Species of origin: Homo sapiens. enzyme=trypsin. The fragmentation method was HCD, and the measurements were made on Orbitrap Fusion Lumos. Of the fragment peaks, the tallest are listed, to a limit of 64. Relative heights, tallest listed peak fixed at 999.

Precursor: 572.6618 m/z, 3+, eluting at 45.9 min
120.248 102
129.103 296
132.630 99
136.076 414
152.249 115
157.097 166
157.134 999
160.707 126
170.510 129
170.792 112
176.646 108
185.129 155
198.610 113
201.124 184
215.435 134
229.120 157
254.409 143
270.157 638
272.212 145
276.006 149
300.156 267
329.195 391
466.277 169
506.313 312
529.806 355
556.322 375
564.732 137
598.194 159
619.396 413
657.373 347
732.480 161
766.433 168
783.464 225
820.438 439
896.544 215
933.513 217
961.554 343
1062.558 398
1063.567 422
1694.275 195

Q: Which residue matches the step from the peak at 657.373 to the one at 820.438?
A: Gap 163.065: tyrosine (Y), residue mass 163.063.

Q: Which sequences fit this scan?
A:
1. AIDLLKEIYTNLGPR, 0.99

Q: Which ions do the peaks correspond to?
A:
136.076	imm(Y)
157.134	a2
185.129	b2
201.124	ID-CO internal
229.120	ID internal
300.156	b3
329.195	y3
556.322	y5
657.373	y6
766.433	y13++
783.464	b7
820.438	y7
896.544	b8
933.513	y8
1062.558	y9
1063.567	y9 iso1

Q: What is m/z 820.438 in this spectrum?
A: m/z 820.438 represents y7, namely the last 7 residues (YTNLGPR), charge 1+.

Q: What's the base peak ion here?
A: m/z 157.134 is identified as a2, representing the first 2 residues (AI), charge 1+, minus CO.

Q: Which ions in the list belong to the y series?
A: y3, y5, y6, y7, y8, y9 and y13.